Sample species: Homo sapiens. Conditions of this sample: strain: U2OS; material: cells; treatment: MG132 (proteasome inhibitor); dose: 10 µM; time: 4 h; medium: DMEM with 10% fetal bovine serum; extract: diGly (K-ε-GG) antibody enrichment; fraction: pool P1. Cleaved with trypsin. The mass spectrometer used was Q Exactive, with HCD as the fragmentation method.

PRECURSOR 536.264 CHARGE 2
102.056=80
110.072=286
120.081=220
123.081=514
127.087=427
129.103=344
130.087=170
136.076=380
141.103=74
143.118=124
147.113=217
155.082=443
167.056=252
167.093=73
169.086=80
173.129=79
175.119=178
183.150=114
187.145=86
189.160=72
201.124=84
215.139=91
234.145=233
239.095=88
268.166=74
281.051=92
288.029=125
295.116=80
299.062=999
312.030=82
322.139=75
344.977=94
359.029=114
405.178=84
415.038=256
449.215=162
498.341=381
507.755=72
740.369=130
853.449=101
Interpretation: GPLM(+15.99)M(+15.99)YISK
Confidence in the match: 99%
Monoisotopic mass: 1070.5140 Da; Bond coverage: 5 of 8; Source protein: Elongation factor 2 (EEF2, P13639); Protein positions: 392-400; Species: Homo sapiens; Observed mass: 1070.513 Da
Assignments:
mz,ion
155.082,b2
127.087,a2
136.076,immonium Y
129.103,y1-H2O
234.145,y2
147.113,y1
130.087,y1-NH3
740.369,y6-CH4SO
853.449,y7-CH4SO
268.166,b3
507.755,y8²⁺